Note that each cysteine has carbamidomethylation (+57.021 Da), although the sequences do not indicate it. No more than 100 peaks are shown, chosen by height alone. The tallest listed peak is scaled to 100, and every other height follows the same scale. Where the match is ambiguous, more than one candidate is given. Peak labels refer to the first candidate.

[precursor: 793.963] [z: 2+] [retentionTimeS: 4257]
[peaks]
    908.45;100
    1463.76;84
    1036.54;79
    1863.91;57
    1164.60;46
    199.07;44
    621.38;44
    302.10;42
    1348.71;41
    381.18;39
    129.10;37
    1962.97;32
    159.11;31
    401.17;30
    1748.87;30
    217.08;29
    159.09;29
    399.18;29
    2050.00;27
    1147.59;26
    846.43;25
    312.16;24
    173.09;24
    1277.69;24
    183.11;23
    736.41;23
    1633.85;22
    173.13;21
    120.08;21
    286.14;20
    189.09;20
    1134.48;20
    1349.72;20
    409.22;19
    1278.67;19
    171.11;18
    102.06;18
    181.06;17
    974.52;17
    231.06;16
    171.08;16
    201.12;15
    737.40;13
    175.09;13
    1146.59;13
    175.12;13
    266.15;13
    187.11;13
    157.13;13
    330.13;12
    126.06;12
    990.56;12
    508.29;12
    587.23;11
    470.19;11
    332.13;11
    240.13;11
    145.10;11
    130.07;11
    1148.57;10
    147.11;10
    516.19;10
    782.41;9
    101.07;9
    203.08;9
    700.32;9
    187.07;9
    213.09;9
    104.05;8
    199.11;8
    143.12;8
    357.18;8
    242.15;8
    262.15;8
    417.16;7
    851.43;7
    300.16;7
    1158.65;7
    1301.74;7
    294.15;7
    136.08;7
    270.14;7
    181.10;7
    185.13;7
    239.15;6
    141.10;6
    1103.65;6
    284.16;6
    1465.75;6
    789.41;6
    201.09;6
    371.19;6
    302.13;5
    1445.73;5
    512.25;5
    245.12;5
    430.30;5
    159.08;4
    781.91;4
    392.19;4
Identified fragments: 102.06: imm E | 120.08: imm F | 129.10: y1-H2O | 145.10: a2 | 147.11: y1 | 173.09: b2 | 430.30: y4 | 990.56: y9 | 1103.65: y10 | 1301.74: y12
Putative peptide: TALPTLGNEFIAVIK
Conf.: 0.90
Modifications: none
Chemical formula: C74H123N17O21
Calculated mass: 1585.9079 Da
Intensity explained: 8%
Precursor neutral mass: 1585.911 Da
Residues the ladder does not order: T1-A2, P4-T5, G7-I11, A12-I14
Probable co-eluting peptide: ESLSVDDAVDALQKGDDLVFSR (3+, m/z 793.73): 175.12: y1 | 217.08: b2 | 262.15: y2 | 409.22: y3 | 508.29: y4 | 621.38: y5 | 851.43: y7 | 908.45: y8 | 1036.54: y9 | 1164.60: y10 | 1277.69: y11 | 1463.76: y13 | 1633.85: y15 | 1863.91: y17 | 1962.97: y18

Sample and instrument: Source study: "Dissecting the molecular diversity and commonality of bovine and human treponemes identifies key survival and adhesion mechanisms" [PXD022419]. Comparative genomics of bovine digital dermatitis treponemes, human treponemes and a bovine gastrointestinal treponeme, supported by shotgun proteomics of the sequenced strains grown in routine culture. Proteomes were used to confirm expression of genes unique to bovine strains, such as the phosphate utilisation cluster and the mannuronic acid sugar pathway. Conditions of this sample: material: cell pellet. Protein cleavage by trypsin. Recorded on Q Exactive.